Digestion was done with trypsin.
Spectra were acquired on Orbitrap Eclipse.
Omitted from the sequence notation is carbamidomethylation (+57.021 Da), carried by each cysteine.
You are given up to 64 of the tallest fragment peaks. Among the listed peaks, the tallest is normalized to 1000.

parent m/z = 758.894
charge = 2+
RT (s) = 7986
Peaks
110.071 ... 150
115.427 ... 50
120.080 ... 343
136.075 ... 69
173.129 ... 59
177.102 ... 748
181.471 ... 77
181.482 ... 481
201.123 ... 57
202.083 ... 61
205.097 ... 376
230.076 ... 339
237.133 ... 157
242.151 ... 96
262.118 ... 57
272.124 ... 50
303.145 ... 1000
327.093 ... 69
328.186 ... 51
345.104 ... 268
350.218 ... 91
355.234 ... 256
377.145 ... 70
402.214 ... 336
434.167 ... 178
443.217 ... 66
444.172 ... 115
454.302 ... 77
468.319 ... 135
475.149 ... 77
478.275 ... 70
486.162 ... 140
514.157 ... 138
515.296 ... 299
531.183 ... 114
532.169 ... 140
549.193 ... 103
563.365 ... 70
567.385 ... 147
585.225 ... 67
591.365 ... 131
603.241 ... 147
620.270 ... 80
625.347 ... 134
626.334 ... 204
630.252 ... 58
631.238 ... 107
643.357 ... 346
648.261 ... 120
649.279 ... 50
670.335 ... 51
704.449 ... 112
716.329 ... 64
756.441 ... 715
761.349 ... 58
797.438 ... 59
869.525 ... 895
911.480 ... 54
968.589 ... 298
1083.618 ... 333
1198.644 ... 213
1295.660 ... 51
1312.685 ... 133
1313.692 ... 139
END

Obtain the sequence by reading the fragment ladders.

The precursor has m/z 758.894 and charge 2+, which gives a neutral mass of 1515.773 Da.

Reading from the C-terminal end, the y series starts at water plus a proton (19.018):
y2 303.145: +284.127 = a gap that could be F + H
y3 402.214: +99.069 = V
y4 515.296: +113.082 = L/I
y5 643.357: +128.061 = Q
y6 756.441: +113.084 = L/I
y7 869.525: +113.084 = L/I
y8 968.589: +99.064 = V
y9 1083.618: +115.029 = D
y10 1198.644: +115.026 = D
y11 1312.685: +114.041 = N
Subtracting the last y ion from MH+: 204.10 = a gap that could be F + G

b ions in order from the N-terminus, measured from a proton (1.007):
b2 205.097: +204.090 = a gap that could be F + G
b4 434.167: +229.070 = a gap that could be D + N
b5 549.193: +115.026 = D
b6 648.261: +99.068 = V
b7 761.349: +113.088 = L/I

Combined: [204.090 Da]NDDVLLQLV[284.127 Da]. These steps give only the mass of each gap. L is written for L/I.

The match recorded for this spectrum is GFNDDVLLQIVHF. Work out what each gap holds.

GF weighs 204.090, for the gap of 204.090.
HF weighs 284.127, for the gap of 284.127.
Peptide mass: 1515.772 Da (calculated).

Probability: 0.99
Peak annotations: 110.071 immonium H; 120.080 immonium F; 177.102 a2; 202.083 internal-ND-CO; 205.097 b2; 230.076 internal-ND; 237.133 internal-VH; 242.151 internal-LQ; 262.118 internal-FN; 303.145 y2; 328.186 internal-DVL; 345.104 internal-NDD; 350.218 internal-IVH; 355.234 internal-LLQ; 377.145 internal-FND; 402.214 y3; 434.167 b4; 444.172 internal-NDDV; 454.302 internal-VLLQ; 468.319 internal-LLQI; 478.275 internal-QIVH; 515.296 y4; 531.183 b5-H2O; 532.169 b5-NH3; 549.193 b5; 620.270 a6; 626.334 y5-NH3; 630.252 b6-H2O; 631.238 b6-NH3; 643.357 y5; 648.261 b6; 756.441 y6; 761.349 b7; 869.525 y7; 968.589 y8; 1083.618 y9; 1198.644 y10; 1295.660 y11-NH3; 1312.685 y11; 1313.692 y11 iso1